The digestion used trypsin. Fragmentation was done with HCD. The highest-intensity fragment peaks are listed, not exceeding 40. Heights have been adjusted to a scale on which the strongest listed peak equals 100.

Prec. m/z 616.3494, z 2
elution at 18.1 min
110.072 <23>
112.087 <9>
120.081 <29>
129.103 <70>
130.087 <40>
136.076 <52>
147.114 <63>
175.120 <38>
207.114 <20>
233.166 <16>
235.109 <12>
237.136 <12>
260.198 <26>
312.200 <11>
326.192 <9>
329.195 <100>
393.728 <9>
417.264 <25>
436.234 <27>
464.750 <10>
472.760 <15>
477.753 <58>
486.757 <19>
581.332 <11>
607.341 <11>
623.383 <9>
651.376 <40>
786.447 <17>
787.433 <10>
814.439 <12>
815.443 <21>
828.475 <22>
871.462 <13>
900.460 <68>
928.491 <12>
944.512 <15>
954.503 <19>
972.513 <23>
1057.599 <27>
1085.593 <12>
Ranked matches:
  FLRPHYGTLK | near certain, 99%
Molecular formula: C59H90N16O13; Monoisotopic mass: 1230.6873 Da; Precursor mass error: -2.5 ppm; Backbone bonds with an ion: 6 of 9; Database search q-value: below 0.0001; Precursor neutral mass: 1230.684 Da; Order not shown by the fragments: F1-R3, P4-H5
Assignments:
110.07 immonium H
112.09 immonium R-NH3
120.08 immonium F
129.10 y(1)-H2O+
130.09 y(1)-NH3+
136.08 immonium Y
147.11 y(1)+
233.17 a(2)+
260.20 y(2)+
326.19 b(5)++
417.26 b(3)+
436.23 b(7)++
477.75 b(8)-H2O++
486.76 b(8)++
581.33 y(5)+
623.38 a(5)+
651.38 b(5)+
786.45 a(6)+
814.44 b(6)+
815.44 y(7)+
871.46 b(7)+
944.51 a(8)+
954.50 b(8)-H2O+
972.51 b(8)+
1057.60 a(9)+
1085.59 b(9)+